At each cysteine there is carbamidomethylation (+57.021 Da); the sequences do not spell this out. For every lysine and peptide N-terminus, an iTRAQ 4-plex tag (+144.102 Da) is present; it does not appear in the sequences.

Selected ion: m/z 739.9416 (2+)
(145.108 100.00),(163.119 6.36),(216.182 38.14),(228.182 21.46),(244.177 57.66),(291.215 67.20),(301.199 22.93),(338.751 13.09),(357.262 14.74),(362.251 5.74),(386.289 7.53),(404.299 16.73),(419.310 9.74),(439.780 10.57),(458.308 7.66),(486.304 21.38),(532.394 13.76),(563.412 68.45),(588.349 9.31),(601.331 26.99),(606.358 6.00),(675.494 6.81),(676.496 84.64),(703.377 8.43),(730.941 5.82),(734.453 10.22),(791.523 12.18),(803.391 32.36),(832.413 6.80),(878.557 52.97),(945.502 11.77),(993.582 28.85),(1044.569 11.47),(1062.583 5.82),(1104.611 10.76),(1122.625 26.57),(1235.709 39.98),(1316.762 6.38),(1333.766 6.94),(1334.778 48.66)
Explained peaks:
291.22,y1+ +K
563.41,y2+ +K
676.50,y3+ +L
791.52,y4+ +D
878.56,y5+ +S
439.78,y5++
993.58,y6+ +D
1122.63,y7+ +E
1235.71,y8+ +L
244.18,b1+ +V
357.26,b2+ +L
486.30,b3+ +E
601.33,b4+ +D
803.39,b6+ +SD
1104.61,y7-H2O+
216.18,a1+
458.31,a3+
730.94,precursor-H2O++
386.29,int(LK)
588.35,int(SDLK)
145.11,tag ion
ID: VLEDSDLKK (confident, 99%)
Mods: only the fixed ones | Molecular formula: C57[13C]9H115N14[15N]3O20 | Theoretical neutral mass: 1477.8717 Da | Share of listed intensity explained: 75% | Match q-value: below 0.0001 | Protein: Endoplasmic reticulum chaperone BiP (Hspa5, P20029) | Location: 346-354 | Species: Mus musculus | Precursor neutral mass: 1477.869 Da

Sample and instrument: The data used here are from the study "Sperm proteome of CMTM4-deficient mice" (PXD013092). Species: Mus musculus. Sample details: material: sperm; itraq mix: Cmtm4 knockout and wild type. The protease used was trypsin. The instrument in this experiment was Q Exactive.